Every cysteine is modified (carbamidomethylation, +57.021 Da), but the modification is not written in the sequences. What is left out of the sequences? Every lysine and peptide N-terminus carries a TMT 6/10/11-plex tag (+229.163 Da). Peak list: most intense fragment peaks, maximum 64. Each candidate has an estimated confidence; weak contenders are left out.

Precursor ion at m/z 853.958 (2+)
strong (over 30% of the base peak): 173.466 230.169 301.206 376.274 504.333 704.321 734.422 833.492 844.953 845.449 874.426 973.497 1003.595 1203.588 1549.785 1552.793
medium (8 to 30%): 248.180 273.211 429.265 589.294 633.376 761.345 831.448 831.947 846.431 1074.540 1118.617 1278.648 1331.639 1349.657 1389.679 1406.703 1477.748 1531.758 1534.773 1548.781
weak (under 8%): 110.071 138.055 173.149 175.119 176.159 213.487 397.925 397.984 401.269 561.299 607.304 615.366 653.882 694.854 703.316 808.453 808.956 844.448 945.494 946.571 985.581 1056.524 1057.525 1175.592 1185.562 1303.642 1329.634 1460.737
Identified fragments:
376.27: y1
504.33: y2
633.38: y3
734.42: y4
833.49: y5
946.57: y6
1003.60: y7
1118.62: y8
1278.65: y9
1406.70: y10
301.21: b1
429.27: b2
589.29: b3
704.32: b4
761.35: b5
874.43: b6
973.50: b7
1074.54: b8
1203.59: b9
1331.64: b10
615.37: y3-H2O
985.58: y7-H2O
1389.68: y10-NH3
694.85: y10-H2O²⁺
1056.52: b8-H2O
1057.53: b8-NH3
1185.56: b9-H2O
273.21: a1
401.27: a2
561.30: a3
846.43: a6
945.49: a7
1175.59: a9
1303.64: a10
844.95: p-H2O²⁺
845.45: p-NH3²⁺
230.17: cleaved tag
Best hit: AQCDGLVTEQK (99%)
PTMs: only the fixed ones | Monoisotopic mass: 1705.9075 Da | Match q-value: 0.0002 | Measured neutral mass: 1705.901 Da | Stretches of unproven order: none

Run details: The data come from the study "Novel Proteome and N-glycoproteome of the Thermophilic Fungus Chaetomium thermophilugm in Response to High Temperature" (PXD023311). The biological source of the sample is Thermochaetoides thermophila. Sample conditions: strain: CGMCC 3.17990; material: mycelium; medium: CCM medium; time: 3 days growth; temperature: 30, 50 and 55 °C mixed in one TMT set; fraction: 9. Peptides were produced with trypsin as the protease. Instrument and fragmentation method: Q Exactive Plus, HCD.